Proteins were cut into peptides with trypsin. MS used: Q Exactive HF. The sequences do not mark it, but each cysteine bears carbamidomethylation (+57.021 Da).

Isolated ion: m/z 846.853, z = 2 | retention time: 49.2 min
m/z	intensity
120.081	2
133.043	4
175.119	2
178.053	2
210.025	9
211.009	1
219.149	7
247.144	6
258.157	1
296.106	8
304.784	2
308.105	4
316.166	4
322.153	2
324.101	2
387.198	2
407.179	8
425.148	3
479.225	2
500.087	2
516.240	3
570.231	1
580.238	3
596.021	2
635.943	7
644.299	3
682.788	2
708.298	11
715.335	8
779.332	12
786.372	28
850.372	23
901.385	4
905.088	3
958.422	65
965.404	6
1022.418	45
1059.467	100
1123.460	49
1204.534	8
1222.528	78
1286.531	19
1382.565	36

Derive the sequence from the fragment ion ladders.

Precursor neutral mass is 1691.691 Da (m/z 846.853, charge state 2+).

y ladder, starting at 19.018 for water plus a proton, read from the C-terminus:
y1 175.119: +156.101 = R
y2 322.153: +147.034 = M(+15.99)
y4 580.238: +258.085 = tentatively E + E
y5 708.298: +128.060 = Q
y6 779.332: +71.034 = A
y7 850.372: +71.040 = A
y8 965.404: +115.032 = D
y9 1022.418: +57.014 = G
y10 1123.460: +101.042 = T
y11 1286.531: +163.071 = Y
Subtracting the last y ion from MH+: 406.17 = unidentified residues

b series, read from the N-terminus, beginning at a proton (1.007):
b2 247.144: +246.137 = a gap (could be F + V, in either order)
b3 407.179: +160.035 = C(+57.02)
b4 570.231: +163.052 = Y

Reading, N- to C-terminus: [gap 246.137]CYTGDAAQ[gap 258.085]M(ox)R (unresolved stretches are given as masses).

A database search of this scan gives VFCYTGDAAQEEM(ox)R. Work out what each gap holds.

246.137 = VF (calculated 246.137)
258.085 = EE (calculated 258.085)
The peptide's calculated mass is 1691.692 Da.

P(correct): 0.99
Fragment matches:
- imm(F), 120.08
- imm(C(cam)), 133.04
- y1, 175.12
- a2, 219.15
- b2, 247.14
- y2-CH4SO, 258.16
- y2, 322.15
- y3-CH4SO, 387.20
- b3, 407.18
- CYT internal, 425.15
- y4-CH4SO, 516.24
- b4, 570.23
- y4, 580.24
- y5-CH4SO, 644.30
- y5, 708.30
- y6-CH4SO, 715.34
- y6, 779.33
- y7-CH4SO, 786.37
- y7, 850.37
- y9-CH4SO, 958.42
- y8, 965.40
- y9, 1022.42
- y10-CH4SO, 1059.47
- y10, 1123.46
- y11-CH4SO, 1222.53
- y11, 1286.53
- y12-CH4SO, 1382.57